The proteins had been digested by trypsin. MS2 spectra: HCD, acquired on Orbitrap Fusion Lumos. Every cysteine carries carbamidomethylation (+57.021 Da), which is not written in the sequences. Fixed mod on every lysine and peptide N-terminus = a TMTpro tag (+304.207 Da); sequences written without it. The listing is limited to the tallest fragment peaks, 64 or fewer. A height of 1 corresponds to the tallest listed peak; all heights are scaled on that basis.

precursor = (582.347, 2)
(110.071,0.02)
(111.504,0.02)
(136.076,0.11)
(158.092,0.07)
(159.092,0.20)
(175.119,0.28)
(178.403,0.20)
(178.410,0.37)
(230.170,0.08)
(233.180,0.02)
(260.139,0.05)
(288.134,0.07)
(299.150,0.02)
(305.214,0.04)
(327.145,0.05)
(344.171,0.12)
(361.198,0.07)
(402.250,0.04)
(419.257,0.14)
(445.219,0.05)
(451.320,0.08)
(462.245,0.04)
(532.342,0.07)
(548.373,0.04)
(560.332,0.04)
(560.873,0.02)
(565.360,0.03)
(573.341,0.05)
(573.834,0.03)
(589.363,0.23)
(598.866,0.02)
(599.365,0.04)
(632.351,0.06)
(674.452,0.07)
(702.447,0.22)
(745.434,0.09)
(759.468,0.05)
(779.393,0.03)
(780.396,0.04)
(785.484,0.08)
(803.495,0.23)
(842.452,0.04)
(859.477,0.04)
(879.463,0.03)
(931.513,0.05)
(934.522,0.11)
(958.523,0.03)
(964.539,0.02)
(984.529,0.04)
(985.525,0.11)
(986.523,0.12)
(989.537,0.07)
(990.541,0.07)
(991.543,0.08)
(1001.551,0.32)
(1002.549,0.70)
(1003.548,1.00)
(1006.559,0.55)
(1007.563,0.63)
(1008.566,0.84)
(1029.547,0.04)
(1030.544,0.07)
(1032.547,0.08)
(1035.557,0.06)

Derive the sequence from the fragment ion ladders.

The precursor at m/z 582.347, charge 2+, has a neutral mass of 1162.679 Da.

Here is the y series, read from the C-terminus and starting from water plus a proton (19.018):
y1 175.119: +156.101 = R
y2 361.198: +186.079 = W
y3 462.245: +101.047 = T
y5 632.351: +170.106 = possibly A + V, or G + L/I (order not shown)
y6 745.434: +113.083 = L/I
The whole peptide (MH+) lies 418.25 above the last y ion, matching N with the terminal +304.21

From a start of one proton (1.007), the b ions read from the N-terminal end:
b1 419.257: +418.250 = N with the terminal +304.21
b2 532.342: +113.085 = L/I
b3 589.363: +57.021 = G
b4 702.447: +113.084 = L/I
b5 803.495: +101.048 = T
Taking water and the last b ion from MH+ leaves 342.18 = possibly R + W (order not shown)

This spectrum was matched to NLGLTWR, which has a computed mass of 1162.678 Da. The steps do not tell L from I, so the letters chosen there are not shown by the ladders.

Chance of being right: 99%
Annotation:
y1-NH3: 158.092
immonium W: 159.092
y1: 175.119
cleaved tag: 305.214
y2-NH3: 344.171
y2: 361.198
b1: 419.257
y3-NH3: 445.219
y3: 462.245
b2: 532.342
precursor-H2O++: 573.341
precursor-NH3++: 573.834
b3: 589.363
y5: 632.351
a4: 674.452
b4: 702.447
y6: 745.434
b5-H2O: 785.484
b5: 803.495